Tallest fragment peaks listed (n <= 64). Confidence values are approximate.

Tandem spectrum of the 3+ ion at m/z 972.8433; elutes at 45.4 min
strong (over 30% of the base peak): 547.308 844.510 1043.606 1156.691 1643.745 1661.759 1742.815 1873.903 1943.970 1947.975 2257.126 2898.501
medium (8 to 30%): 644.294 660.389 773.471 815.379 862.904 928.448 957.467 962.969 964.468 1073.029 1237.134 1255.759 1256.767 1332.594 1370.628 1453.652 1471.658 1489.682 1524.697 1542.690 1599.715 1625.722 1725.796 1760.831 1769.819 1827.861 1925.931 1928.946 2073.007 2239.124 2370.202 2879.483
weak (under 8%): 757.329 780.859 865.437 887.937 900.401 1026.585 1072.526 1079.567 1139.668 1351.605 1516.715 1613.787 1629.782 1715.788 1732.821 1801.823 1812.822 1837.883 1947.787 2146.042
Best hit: EVASKANDAAGDGTTTATVLAQAIITEGLK (0.90)
Modifications: none | Molecular formula: C123H210N34O47 | Precursor mass error: -0.2 ppm | Matched intensity: 58% | Cleavages seen: 11 of 29 | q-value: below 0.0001 | Protein: Chaperonin GroEL (groEL, P0A6F7) | Residues: 76-105 | Organism: Escherichia coli | Residues whose order the peaks leave open: E1-A10, G11-T14, A21-Q22, T26-K30
Marked peaks:
1043.606 y10
1742.815 b19-H2O
1156.691 y11
1643.745 b18-H2O
844.510 y8
1873.903 b20
1661.759 b18
547.308 y5
2257.126 b24
1471.658 b16-H2O
660.389 y6
773.471 y7
1542.690 b17-H2O
2073.007 b22
1760.831 b19
964.468 b21-NH3^2
957.467 b10
928.448 b20-H2O^2
1256.767 y12 M+1
1073.029 b23^2 M+1
1255.759 y12
1370.628 b15-H2O
2370.202 b25
2239.124 b24-H2O
644.294 b14^2
1489.682 b16
1072.526 b23^2
1026.585 y10-NH3
1732.821 a19
780.859 b17^2
1139.668 y11-NH3

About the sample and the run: Organisms in this study: Saccharomyces cerevisiae and Escherichia coli str. K-12 substr. W3110. Protein digestion was performed with trypsin. The measurements were made on Bruker Daltonics timsTOF series.